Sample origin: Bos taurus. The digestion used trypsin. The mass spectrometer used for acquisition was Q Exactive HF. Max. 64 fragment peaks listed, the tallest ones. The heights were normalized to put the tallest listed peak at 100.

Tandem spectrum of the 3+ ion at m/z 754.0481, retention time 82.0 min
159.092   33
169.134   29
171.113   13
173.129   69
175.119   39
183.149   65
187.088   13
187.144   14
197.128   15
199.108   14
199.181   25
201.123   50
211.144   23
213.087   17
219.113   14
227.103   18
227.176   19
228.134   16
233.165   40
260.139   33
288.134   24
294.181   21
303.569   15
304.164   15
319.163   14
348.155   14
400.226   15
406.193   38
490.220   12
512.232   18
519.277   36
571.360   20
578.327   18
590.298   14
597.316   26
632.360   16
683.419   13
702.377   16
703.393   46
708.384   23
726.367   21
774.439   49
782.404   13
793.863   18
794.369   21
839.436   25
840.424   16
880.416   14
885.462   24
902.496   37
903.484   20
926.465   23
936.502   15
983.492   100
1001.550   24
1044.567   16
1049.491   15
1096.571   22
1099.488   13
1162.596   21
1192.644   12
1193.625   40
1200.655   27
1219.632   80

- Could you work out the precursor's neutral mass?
  It comes to 2259.122 Da, via (m/z − 1.00728) × 3.

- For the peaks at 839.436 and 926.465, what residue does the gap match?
  A gap of 87.029 fits serine (S), residue mass 87.032.

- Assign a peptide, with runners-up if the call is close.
  LFNDFTEVTPIGSGGFGQVFK
Confidence: 99%
Other contenders: none

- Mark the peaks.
  y3++	197.128
a2	233.165
y2	294.181
b4	490.220
y5	578.327
y12++	597.316
y7	782.404
y8	839.436
y9	926.465
y10	983.492
b9-H2O	1049.491
y11	1096.571
y12	1193.625
Probable co-eluting peptide: SINPDEAVAYGAAVQAAILSGDK (3+), giving b2 201.123, y4 406.193, y5 519.277, y6 632.360, y7 703.393, y13 1200.655